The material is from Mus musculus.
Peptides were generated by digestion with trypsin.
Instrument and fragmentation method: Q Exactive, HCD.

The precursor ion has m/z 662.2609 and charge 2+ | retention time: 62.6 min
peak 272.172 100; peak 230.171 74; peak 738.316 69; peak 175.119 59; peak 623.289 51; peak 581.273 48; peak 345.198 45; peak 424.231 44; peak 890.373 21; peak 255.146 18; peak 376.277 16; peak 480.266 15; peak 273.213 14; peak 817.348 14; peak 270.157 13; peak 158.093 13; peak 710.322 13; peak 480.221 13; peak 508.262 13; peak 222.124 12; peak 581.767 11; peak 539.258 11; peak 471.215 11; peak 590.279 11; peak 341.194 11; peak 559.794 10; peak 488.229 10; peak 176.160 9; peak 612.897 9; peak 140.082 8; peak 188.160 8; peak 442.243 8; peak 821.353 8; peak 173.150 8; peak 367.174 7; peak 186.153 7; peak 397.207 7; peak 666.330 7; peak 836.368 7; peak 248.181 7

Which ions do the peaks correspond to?
- y1-NH3, 158.093
- y1, 175.119
- tag ion, 230.171
- y2-NH3, 255.146
- y2, 272.172
- y3-H3PO4, 341.194
- b1, 345.198
- a2, 480.266
- y4-H3PO4, 488.229
- b2, 508.262
- b3, 623.289
- a4, 710.322
- b4, 738.316
- b5-CH4SO, 821.353

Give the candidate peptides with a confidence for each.
(tmt)-DYDDM(ox)S(ph)PR - 99%

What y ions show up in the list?
y1 and y2.

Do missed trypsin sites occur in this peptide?
None were missed.

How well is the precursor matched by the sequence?
Error in ppm: +1.5 (calculated m/z 662.2599).

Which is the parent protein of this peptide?
Heterogeneous nuclear ribonucleoprotein K (Hnrnpk, P61979), residues 279 to 286.